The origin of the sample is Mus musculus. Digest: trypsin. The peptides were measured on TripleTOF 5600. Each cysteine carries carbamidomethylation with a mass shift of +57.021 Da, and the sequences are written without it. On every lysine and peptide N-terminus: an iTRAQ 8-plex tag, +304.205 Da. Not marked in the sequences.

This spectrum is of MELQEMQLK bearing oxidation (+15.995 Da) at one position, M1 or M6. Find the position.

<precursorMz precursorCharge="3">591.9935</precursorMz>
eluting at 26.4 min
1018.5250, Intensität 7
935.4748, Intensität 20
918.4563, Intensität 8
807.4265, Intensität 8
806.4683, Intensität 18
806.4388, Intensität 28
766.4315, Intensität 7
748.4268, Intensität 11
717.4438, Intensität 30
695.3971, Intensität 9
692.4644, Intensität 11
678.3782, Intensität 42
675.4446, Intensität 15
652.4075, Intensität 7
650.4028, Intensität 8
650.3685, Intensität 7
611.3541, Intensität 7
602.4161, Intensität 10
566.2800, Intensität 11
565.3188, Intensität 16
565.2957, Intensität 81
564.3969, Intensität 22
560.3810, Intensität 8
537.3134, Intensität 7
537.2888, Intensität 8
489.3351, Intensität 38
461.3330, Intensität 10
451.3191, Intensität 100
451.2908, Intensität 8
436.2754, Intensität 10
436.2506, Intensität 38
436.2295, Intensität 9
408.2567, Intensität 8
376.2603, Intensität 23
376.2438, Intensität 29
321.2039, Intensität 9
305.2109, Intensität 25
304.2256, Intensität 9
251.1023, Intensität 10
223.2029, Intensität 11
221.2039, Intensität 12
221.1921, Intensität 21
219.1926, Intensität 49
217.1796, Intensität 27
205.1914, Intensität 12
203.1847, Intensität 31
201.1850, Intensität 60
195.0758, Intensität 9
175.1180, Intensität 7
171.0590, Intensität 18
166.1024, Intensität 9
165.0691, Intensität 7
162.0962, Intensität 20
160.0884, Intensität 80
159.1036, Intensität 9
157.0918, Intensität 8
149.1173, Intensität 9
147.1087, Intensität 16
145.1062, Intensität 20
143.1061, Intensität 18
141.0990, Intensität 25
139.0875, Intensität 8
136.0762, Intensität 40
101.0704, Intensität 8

Result: site M6, MELQEM[+15.9949]QLK. Putting the modification on M6 matches b1 at 436.2506, b2 at 565.2957 and b3 at 678.3782; putting it on M1 does not.

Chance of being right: 99%
Ions assigned:
  101.07 imm. Q
  305.21 cleaved tag
  408.26 a1
  436.25 b1
  451.32 y1
  564.40 y2
  565.30 b2
  675.44 y3-NH3
  678.38 b3
  692.46 y3
  806.44 b4
  918.46 b5-NH3
  935.47 b5